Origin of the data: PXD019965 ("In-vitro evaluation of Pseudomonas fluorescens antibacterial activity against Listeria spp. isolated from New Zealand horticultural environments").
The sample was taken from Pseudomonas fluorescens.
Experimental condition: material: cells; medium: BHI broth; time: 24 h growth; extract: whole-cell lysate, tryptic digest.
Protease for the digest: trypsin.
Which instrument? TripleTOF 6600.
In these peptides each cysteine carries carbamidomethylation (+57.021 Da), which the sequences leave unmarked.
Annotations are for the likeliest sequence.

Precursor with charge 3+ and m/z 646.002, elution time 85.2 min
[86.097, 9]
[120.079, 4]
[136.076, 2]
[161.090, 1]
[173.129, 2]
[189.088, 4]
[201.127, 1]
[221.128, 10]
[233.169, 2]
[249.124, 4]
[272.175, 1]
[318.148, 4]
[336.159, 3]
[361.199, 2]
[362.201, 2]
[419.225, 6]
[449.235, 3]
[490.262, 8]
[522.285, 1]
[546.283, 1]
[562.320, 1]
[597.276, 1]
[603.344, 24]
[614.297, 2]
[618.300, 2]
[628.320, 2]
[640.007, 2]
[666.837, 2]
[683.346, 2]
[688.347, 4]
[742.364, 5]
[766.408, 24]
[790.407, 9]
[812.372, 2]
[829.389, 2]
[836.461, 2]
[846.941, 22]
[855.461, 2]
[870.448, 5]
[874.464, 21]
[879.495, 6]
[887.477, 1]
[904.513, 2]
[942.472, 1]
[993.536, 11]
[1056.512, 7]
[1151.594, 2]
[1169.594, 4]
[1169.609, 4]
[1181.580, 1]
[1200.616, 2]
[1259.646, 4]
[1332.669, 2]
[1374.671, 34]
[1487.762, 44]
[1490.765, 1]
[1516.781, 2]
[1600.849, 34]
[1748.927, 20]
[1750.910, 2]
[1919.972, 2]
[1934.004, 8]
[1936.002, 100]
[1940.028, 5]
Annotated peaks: 361.199 y_2; 618.300 y_4; 887.477 y_6; 522.285 y_8++; 1259.646 y_10; 1374.671 y_11; 1487.762 y_12; 1600.849 y_13; 874.464 y_14++; 189.088 b_2; 336.159 b_3; 449.235 b_4; 562.320 b_5; 870.448 y_6-NH3; 318.148 b_3-H2O; 161.090 a_2; 640.007 precursor-H2O+++; 1936.002 precursor; 86.097 imm(L/I); 120.079 imm(F)
First choice: STFLIDSEGVLRQEWR
Assignment confidence: 99%
Modifications: none
Monoisotopic mass: 1934.9850 Da
Share of listed intensity explained: 55%
Bonds covered: 9 of 15
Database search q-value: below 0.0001
Observed mass: 1934.984 Da
Likely interfering peptide: WIDQAQSLNLYIAGASGK [z=3] - 362.201 y_4; 419.225 y_5; 490.262 y_6; 603.344 y_7; 614.297 b_5; 766.408 y_8; 829.389 b_7; 879.495 y_9; 942.472 b_8; 993.536 y_10; 1056.512 b_9; 1169.594 b_10; 1516.781 b_13; 1748.927 y_17